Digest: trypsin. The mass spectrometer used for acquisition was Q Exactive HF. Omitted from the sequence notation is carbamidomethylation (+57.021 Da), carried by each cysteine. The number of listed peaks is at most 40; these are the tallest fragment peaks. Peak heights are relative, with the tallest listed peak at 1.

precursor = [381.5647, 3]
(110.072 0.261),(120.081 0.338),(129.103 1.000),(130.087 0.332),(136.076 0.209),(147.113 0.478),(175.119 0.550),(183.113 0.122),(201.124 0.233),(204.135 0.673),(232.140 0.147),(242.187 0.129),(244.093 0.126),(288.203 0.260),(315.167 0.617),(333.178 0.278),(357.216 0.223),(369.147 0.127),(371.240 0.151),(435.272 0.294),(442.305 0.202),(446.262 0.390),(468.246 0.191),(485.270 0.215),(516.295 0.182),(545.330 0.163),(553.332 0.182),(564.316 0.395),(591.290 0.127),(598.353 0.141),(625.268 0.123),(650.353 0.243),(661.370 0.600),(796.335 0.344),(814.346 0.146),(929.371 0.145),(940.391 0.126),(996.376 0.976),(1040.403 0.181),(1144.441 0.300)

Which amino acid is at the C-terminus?
K = lysine.

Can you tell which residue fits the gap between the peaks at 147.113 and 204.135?
Observed difference: 57.022. Matching residue: glycine (G). Residue mass: 57.021.

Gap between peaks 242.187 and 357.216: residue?
The distance between the peaks is 115.029, which fits the residue mass of aspartate (D), 115.027.

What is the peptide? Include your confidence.
LKDIQVLEGK, 98%

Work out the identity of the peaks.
[(147.11, "y(1)"), (204.14, "y(2)"), (333.18, "y(3)"), (446.26, "y(4)"), (545.33, "y(5)"), (242.19, "b(2)"), (357.22, "b(3)"), (598.35, "b(5)"), (129.10, "y(1)-H2O"), (130.09, "y(1)-NH3"), (315.17, "y(3)-H2O"), (485.27, "int(KDIQ)")]